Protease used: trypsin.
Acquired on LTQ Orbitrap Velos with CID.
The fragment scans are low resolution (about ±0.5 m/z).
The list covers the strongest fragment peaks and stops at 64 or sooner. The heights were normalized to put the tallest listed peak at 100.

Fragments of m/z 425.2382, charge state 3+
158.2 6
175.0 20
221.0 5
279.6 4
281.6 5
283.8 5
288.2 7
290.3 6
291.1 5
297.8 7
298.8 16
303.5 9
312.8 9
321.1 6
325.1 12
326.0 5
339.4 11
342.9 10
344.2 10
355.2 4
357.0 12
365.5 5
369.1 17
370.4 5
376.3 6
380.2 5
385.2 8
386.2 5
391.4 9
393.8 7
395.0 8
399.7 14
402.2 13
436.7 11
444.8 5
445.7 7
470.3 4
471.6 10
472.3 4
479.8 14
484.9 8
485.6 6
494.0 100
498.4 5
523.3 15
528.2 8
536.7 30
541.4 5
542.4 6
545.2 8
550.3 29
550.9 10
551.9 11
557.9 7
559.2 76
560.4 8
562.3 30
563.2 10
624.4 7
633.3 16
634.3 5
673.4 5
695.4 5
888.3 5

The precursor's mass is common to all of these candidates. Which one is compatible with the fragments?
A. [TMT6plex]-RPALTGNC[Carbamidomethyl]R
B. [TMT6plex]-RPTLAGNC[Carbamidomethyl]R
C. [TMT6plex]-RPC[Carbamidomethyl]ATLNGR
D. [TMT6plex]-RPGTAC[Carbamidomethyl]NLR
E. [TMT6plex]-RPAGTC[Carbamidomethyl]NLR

It's D: [TMT6plex]-RPGTAC[Carbamidomethyl]NLR. Totals of matched b and y ions: 7 for A, 7 for B, 6 for C, 14 for D and 12 for E.

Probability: 99%
Matched peaks:
y1 175.0
y4^2 281.6
y2 288.2
b5^2 357.0
y3-17 385.2
y3 402.2
b6^2 436.7
y8^2 444.8
b7^2 494.0
b3-17 523.3
y4-17 545.2
b8^2 550.3
y4 562.3
y4 isotope 563.2
y5 633.3
y5 isotope 634.3
y8 888.3